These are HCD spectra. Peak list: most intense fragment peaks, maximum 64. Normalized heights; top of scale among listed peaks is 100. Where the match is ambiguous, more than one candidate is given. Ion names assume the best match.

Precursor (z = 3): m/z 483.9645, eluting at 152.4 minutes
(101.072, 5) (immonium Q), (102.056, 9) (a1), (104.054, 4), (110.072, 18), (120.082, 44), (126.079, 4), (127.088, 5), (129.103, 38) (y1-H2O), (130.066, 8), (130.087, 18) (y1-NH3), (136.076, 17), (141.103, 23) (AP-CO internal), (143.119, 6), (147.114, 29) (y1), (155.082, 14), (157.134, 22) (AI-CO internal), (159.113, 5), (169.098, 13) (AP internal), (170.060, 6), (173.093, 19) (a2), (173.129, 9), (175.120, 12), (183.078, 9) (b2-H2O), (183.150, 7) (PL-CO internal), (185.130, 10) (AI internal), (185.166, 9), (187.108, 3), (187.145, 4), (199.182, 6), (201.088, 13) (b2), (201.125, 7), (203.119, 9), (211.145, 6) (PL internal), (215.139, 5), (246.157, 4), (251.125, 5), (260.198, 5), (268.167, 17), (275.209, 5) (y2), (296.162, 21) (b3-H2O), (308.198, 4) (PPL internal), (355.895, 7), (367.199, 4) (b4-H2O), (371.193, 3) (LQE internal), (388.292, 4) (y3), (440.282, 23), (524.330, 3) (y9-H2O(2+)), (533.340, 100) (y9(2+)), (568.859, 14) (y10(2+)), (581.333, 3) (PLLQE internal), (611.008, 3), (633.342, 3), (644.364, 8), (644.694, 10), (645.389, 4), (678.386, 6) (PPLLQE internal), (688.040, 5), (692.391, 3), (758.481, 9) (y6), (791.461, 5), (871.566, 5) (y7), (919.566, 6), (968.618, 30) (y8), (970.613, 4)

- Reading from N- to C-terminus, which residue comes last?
  Lysine, i.e. K.

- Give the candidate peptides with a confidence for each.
  EAIAPPLLQELKK (confidence 99%)

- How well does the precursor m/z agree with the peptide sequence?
  The mass error is +7.9 ppm, as the calculated m/z is 483.9607.

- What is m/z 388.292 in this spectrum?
  m/z 388.292, ion y3, the last 3 residues (LKK), charge 1+.

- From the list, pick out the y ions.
  y1, y2, y3, y6, y7, y8, y9 and y10.

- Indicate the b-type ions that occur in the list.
  b2.